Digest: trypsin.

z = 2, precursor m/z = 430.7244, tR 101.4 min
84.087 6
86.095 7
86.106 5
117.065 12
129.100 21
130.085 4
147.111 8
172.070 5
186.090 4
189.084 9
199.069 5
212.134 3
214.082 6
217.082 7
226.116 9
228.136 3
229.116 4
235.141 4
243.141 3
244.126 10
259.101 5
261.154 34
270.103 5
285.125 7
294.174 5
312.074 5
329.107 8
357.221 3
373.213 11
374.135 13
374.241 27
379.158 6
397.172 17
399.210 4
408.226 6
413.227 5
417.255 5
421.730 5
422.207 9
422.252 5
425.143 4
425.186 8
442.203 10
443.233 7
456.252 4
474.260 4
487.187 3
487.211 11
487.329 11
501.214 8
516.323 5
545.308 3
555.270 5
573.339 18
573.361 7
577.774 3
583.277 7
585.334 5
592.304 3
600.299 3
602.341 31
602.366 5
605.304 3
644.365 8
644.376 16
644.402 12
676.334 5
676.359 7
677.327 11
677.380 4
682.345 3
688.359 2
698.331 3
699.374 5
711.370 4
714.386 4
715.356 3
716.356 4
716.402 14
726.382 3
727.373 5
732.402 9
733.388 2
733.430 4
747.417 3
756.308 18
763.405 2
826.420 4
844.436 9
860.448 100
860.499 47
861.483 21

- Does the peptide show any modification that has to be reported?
  Yes, list carbamidomethylation on the N-terminus.

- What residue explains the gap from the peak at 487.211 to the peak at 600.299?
  The peaks are 113.088 apart, matching leucine or isoleucine (L/I) with residue mass 113.084.

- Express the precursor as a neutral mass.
  Subtract 1.00728 from the m/z and multiply the result by 2: 859.434 Da.

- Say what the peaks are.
  147.11 y1 | 261.15 y2 | 374.24 y3 | 487.33 y4 | 602.34 y5 | 716.40 y6 | 259.10 b2 | 374.14 b3 | 487.21 b4 | 600.30 b5 | 130.09 y1-NH3 | 244.13 y2-NH3 | 585.33 y5-NH3 | 699.37 y6-NH3 | 583.28 b5-NH3 | 117.07 a1 | 421.73 p-H2O^2 | 422.21 p-NH3^2 | 860.45 p | 86.10 imm L/I

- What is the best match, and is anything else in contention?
  #1 [Carbamidomethyl]-SNDLINK: strong

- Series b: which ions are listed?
  b2, b3, b4 and b5.

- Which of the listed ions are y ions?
  y1, y2, y3, y4, y5 and y6.

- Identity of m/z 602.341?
  The signal at m/z 602.341 is annotated y5: the last 5 residues (DLINK), charge 1+.